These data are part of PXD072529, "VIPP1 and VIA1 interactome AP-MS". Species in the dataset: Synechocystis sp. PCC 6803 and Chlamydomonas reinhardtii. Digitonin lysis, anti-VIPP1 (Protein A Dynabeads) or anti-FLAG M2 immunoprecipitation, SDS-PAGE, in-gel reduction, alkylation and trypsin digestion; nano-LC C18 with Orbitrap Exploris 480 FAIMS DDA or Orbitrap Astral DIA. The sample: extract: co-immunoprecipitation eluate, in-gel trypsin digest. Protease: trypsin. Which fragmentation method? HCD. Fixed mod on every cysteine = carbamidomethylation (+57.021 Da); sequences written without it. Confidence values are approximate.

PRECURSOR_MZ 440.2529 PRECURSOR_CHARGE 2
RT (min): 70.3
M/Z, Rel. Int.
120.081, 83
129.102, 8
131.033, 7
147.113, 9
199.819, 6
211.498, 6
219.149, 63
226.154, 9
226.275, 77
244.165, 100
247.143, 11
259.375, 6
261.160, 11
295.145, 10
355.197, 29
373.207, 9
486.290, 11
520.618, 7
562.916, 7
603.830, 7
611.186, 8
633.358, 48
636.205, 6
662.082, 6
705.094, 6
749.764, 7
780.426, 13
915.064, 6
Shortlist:
1) VFFIEPK (prob. 99%)
PTMs: none | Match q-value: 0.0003 | Neutral mass: 878.491 Da | Order taken from the database: none
Assigned peaks:
* 120.081 = imm F
* 129.102 = y1-18
* 147.113 = y1
* 219.149 = a2
* 226.154 = y2-18
* 244.165 = y2
* 247.143 = b2
* 261.160 = internal-FI
* 295.145 = internal-FF
* 355.197 = y3-18
* 373.207 = y3
* 486.290 = y4
* 633.358 = y5
* 780.426 = y6